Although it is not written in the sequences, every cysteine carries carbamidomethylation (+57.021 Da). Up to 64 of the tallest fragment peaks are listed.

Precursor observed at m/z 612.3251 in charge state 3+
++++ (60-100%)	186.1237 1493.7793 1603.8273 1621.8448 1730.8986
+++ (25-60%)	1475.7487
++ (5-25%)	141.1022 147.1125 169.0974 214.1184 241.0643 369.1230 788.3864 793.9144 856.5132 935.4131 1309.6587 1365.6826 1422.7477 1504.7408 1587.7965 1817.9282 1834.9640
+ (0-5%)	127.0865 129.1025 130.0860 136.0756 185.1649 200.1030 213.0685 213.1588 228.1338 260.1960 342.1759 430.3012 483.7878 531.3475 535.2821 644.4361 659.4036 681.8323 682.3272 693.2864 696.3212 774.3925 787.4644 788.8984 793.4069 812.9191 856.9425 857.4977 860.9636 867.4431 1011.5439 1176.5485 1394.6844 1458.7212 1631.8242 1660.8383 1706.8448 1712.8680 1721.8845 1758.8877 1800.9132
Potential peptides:
  NVQALEIELQSQLALK and a calcium ion in place of two protons (+37.947 Da), position not fixed by the fragments (probable)
Protein match: Keratin, type I cytoskeletal 10 (KRT10, P13645); Organism: Homo sapiens
Assignments:
- 129.1025: y_1-H2O
- 130.0860: y_1-NH3
- 147.1125: y_1
- 186.1237: a_2
- 200.1030: internal QA
- 214.1184: b_2
- 228.1338: internal VQ
- 260.1960: y_2
- 342.1759: b_3
- 659.4036: y_6
- 693.2864: b_6
- 787.4644: y_7
- 860.9636: y_15++
- 935.4131: b_8
- 1176.5485: b_10
- 1309.6587: y_11
- 1422.7477: y_12
- 1493.7793: y_13
- 1504.7408: b_13
- 1603.8273: y_14-H2O
- 1621.8448: y_14
- 1834.9640: precursor

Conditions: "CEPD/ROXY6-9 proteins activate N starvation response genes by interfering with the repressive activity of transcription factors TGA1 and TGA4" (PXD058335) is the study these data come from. The sample under study is from Arabidopsis thaliana. Experimental condition: strain: Col-0; material: root; treatment: biotin 150 µM, 1 h; extract: streptavidin pull-down of biotinylated proteins. Proteolysis was carried out with trypsin. The instrument used was Q Exactive HF. Multiply charged fragments may be listed at their singly charged m/z, since the data were charge-deconvoluted.